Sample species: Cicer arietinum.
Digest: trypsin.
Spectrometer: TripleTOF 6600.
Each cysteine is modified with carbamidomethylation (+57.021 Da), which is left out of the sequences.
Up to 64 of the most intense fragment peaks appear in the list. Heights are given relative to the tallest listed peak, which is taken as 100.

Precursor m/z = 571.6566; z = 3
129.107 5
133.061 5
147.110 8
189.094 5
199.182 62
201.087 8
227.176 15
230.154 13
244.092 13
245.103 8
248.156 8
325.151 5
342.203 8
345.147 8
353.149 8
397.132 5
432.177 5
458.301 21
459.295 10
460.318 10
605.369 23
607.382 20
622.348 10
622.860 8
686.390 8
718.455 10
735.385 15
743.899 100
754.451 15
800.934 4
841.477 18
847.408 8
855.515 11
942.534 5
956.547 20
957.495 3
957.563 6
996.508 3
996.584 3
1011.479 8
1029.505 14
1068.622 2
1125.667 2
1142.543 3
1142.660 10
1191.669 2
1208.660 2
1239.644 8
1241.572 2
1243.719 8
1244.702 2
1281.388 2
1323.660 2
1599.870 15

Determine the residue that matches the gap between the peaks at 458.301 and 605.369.
The spacing comes out at 147.068. That corresponds to phenylalanine (F), residue mass 147.068.

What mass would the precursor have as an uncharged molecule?
1711.948 Da, from (m/z − 1.00728) × 3.

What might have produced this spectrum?
LLDQTSVTHLFPITK
Chance of being right: 0.99
Also possible: none in contention

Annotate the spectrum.
147.110 -> y1, 199.182 -> a2, 227.176 -> b2, 230.154 -> y2-H2O, 244.092 -> internal-DQ, 248.156 -> y2, 342.203 -> b3, 432.177 -> internal-DQTS, 458.301 -> y4, 605.369 -> y5, 622.348 -> y11^2, 686.390 -> y12^2, 718.455 -> y6, 735.385 -> y13-NH3^2, 743.899 -> y13^2, 855.515 -> y7, 956.547 -> y8, 1142.660 -> y10, 1243.719 -> y11, 1599.870 -> y14
Probably mixed in: EATSFFTVIK/2 at m/z 571.81, with 201.087 -> b2, 607.382 -> y5, 754.451 -> y6, 942.534 -> y8, 996.508 -> b9